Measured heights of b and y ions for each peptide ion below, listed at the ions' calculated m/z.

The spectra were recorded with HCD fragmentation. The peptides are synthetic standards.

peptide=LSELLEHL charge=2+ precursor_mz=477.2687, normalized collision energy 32
132.102 = 14 = y1
201.123 = 32 = b2
256.147 = 2 = y4++
269.161 = 100 = y2
330.166 = 20 = b3
398.203 = 35 = y3
411.721 = 2 = b7++
443.250 = 5 = b4
511.287 = 34 = y4
624.372 = 32 = y5
753.414 = 35 = y6
840.446 = 65 = y7

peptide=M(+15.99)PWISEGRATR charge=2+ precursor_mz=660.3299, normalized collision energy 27
175.119 = 63 = y1
245.095 = 11 = b2
347.204 = 10 = y3
431.175 = 23 = b3
445.246 = 13 = y8++
538.286 = 100 = y9++
560.326 = 50 = y5
586.812 = 27 = y10++
631.291 = 10 = b5
776.401 = 27 = y7
889.485 = 21 = y8
1145.541 = 33 = b10

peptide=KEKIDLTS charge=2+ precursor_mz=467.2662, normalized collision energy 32
106.050 = 47 = y1
207.098 = 100 = y2
258.145 = 17 = b2
307.679 = 16 = b5++
320.182 = 1 = y3
364.221 = 14 = b6++
386.240 = 16 = b3
403.219 = 2 = y7++
414.745 = 20 = b7++
435.209 = 1 = y4
499.324 = 17 = b4
548.293 = 2 = y5
614.351 = 55 = b5
676.388 = 13 = y6
727.435 = 58 = b6
805.430 = 18 = y7
828.483 = 13 = b7

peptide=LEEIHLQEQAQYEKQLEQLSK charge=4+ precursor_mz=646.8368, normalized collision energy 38
147.113 = 50 = y1
234.145 = 100 = y2
243.134 = 60 = b2
311.663 = 3 = b5++
347.229 = 40 = y3
372.177 = 15 = b3
475.287 = 27 = y4
487.287 = 10 = y8++
560.785 = 4 = b9++
596.304 = 4 = b10++
604.330 = 39 = y5
622.320 = 40 = b5
633.340 = 8 = y10++
697.370 = 3 = y11++
700.695 = 10 = y17+++
717.414 = 34 = y6
732.888 = 8 = y12++
735.404 = 8 = b6
738.390 = 6 = y18+++
796.918 = 4 = y13++
813.411 = 8 = b20+++
845.473 = 33 = y7
863.462 = 8 = b7
870.434 = 5 = b14++
925.468 = 8 = y15++
934.463 = 7 = b15++
973.568 = 28 = y8
982.010 = 12 = y16++
992.505 = 7 = b8
1050.540 = 8 = y17++
1102.610 = 19 = y9
1119.556 = 5 = b18++
1120.563 = 5 = b9
1191.600 = 4 = b10
1265.674 = 16 = y10
1393.732 = 6 = y11
1464.769 = 4 = y12

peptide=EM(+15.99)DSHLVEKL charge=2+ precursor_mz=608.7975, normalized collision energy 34
132.102 = 37 = y1
260.197 = 100 = y2
389.239 = 15 = y3
413.245 = 22 = y7++
488.308 = 30 = y4
543.250 = 37 = b9++
544.276 = 35 = y9++
729.287 = 52 = b6
738.451 = 17 = y6
828.356 = 37 = b7
957.398 = 40 = b8

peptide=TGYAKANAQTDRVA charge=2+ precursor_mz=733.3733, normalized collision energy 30
322.140 = 59 = b3
345.224 = 24 = y3
393.177 = 24 = b4
521.272 = 6 = b5
537.289 = 29 = y10++
561.299 = 12 = y5
572.807 = 41 = y11++
592.309 = 24 = b6
639.315 = 18 = b12++
654.339 = 29 = y12++
682.849 = 18 = y13++
688.849 = 18 = b13++
689.358 = 29 = y6
706.352 = 12 = b7
760.395 = 18 = y7
777.389 = 6 = b8
874.438 = 53 = y8
945.475 = 100 = y9
1073.570 = 35 = y10
1121.522 = 6 = b11
1144.607 = 18 = y11

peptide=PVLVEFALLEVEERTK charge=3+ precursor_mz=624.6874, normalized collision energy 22
197.128 = 23 = b2
310.213 = 8 = b3
409.281 = 1 = b4
662.347 = 2 = y5
667.869 = 2 = y11++
732.391 = 11 = y12++
756.429 = 1 = b7
761.415 = 1 = y6
781.925 = 23 = y13++
838.467 = 100 = y14++
869.513 = 2 = b8
888.001 = 13 = y15++